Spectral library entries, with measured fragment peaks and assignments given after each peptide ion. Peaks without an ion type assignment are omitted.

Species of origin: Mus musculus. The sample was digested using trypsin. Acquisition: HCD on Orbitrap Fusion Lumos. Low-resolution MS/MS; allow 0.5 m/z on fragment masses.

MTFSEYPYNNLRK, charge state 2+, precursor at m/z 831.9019
129.14 [6] "y1-H2O"
147.00 [10] "y1"
205.19 [11] "a2"
215.14 [12] "b2-H2O"
233.00 [15] "b2"
303.28 [9] "y2"
362.11 [18] "b3-H2O"
380.15 [7] "b3"
449.14 [11] "b4-H2O"
578.30 [11] "b5-H2O"
596.39 [9] "b5"
642.44 [11] "y10++"
716.04 [26] "y11++"
741.22 [25] "b6-H2O"
759.03 [9] "b12++ or b6"
766.25 [14] "y12++"
822.98 [11] "precursor-H2O++"
904.50 [100] "y7"
905.51 [49] "y7 iso1"
1067.58 [41] "y8"
1068.62 [28] "y8 iso1"
1196.70 [9] "y9"
1197.67 [8] "y9 iso1"
1266.67 [7] "y10-NH3"
1283.72 [21] "y10"
1284.69 [12] "y10 iso1"
1430.78 [8] "y11"
1431.71 [7] "y11 iso1"
Confidence: confident

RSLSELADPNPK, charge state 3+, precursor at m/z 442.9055
129.12 [35] "a1 or y1-H2O"
147.04 [28] "y1"
226.16 [11] "y2-H2O or b2-H2O"
244.12 [38] "y2 or b2"
341.24 [14] "y3-NH3"
357.26 [14] "b3"
358.20 [12] "y3"
455.29 [89] "y4"
456.21 [22] "y4 iso1"
545.34 [22] "a5"
570.31 [23] "y5"
573.26 [100] "b5"
574.25 [28] "b5 iso1"
641.32 [35] "y6"
642.31 [15] "y6 iso1"
686.35 [29] "b6"
754.41 [9] "y7"
872.30 [2] "b8"
Confidence: confident

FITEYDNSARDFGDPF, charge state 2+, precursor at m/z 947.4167
136.14 [4] "imm. Y"
233.24 [29] "a2"
261.14 [17] "b2"
263.14 [100] "y2"
344.31 [3] "b3-H2O"
362.27 [7] "b3"
378.24 [7] "y3"
491.28 [6] "b4"
582.23 [4] "y5"
626.43 [4] "a5"
853.55 [6] "y7"
1011.52 [7] "y9"
1125.58 [8] "y10"
1240.57 [9] "y11"
1241.58 [5] "y11 iso1"
1312.58 [4] "b11"
1403.76 [5] "y12"
1404.77 [5] "y12 iso1"
1459.82 [4] "b12"
1532.79 [4] "y13"
1631.72 [22] "b14"
1632.79 [19] "b14 iso1"
1633.68 [17] "y14"
1634.86 [9] "y14 iso1"
Confidence: confident

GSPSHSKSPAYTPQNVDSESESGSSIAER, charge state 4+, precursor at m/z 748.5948
175.08 [43] "y1"
304.16 [39] "y2"
375.01 [49] "y3"
466.20 [27] "b5"
488.41 [33] "y4"
575.17 [43] "y5"
601.21 [90] "b12++"
806.36 [95] "y8"
807.44 [57] "y8 iso1"
819.99 [32] "b16++"
985.91 [100] "b19++"
1022.51 [31] "y10"
1029.13 [65] "b20++"
1182.57 [14] "b12-H2O"
1220.28 [14] "y23++"
1243.72 [14] "b25-H2O++"
1297.71 [12] "b13"
Confidence: confident